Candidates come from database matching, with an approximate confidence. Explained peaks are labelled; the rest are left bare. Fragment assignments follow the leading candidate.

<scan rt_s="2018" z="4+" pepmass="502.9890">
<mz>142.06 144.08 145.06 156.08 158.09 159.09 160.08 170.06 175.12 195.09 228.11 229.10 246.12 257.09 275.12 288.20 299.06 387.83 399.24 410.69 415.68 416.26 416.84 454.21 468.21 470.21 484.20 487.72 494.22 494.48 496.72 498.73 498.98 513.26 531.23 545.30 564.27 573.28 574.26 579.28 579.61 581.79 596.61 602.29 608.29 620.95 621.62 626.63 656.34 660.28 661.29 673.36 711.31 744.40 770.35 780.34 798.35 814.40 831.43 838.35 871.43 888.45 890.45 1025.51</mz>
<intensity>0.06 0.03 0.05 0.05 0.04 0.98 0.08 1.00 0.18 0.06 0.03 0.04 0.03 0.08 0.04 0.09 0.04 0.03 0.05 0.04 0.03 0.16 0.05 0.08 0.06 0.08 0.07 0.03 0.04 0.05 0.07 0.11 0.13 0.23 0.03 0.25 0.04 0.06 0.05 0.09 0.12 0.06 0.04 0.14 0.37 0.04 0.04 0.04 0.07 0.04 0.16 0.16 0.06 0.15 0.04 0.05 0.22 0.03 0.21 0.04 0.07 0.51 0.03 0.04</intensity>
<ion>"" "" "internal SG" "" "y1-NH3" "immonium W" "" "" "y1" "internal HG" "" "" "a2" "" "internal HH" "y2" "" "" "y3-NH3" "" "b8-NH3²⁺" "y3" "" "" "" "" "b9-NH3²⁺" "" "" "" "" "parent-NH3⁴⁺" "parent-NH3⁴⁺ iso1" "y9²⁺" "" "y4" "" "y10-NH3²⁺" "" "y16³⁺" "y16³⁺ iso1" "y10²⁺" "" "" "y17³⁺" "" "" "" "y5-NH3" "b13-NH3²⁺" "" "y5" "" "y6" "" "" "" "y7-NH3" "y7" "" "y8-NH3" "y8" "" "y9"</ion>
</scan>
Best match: WSGSASRN[Deamidated]HHGSAQEQLR (toss-up, 60%); else WSGSASR[Deamidated]NHHGSAQEQLR (long shot, 30%); else something else (long shot, 10%)
The doubt is over which residue is modified.
Protein: Filaggrin (FLG, P20930)

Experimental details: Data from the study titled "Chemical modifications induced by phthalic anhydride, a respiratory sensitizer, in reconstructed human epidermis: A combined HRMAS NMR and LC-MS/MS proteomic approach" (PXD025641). Source species: Homo sapiens. The sample: material: reconstructed human epidermis; treatment: phthalic anhydride (13C). For digestion, trypsin was used. Instrument = Q Exactive HF.